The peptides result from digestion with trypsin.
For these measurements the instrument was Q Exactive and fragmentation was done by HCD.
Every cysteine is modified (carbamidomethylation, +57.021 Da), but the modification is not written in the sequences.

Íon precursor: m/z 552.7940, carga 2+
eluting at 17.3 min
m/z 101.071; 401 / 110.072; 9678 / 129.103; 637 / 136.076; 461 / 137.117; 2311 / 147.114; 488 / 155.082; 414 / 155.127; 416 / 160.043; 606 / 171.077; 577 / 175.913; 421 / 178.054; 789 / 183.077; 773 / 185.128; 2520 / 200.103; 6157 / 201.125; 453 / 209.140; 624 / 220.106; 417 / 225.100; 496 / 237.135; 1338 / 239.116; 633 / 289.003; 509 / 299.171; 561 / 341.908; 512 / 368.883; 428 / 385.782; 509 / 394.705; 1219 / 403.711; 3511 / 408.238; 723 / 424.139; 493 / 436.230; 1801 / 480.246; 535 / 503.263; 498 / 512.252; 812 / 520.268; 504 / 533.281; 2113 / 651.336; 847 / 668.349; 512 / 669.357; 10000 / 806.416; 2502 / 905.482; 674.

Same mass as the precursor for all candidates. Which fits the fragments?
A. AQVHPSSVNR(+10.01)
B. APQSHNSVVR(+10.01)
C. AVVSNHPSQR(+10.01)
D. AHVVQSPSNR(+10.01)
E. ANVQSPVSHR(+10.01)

The answer is A, AQVHPSSVNR(+10.01).

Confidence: 99%
Peak labels:
ion	m/z
Imm-Q	101.071
Imm-H	110.072
b2-17	183.077
y1	185.128
b2	200.103
int(VH-28)	209.140
int(VH)	237.135
b3	299.171
b8-18^2	394.705
b8^2	403.711
a4	408.238
b4	436.230
b5	533.281
y6	669.357
b8	806.416
y8	905.482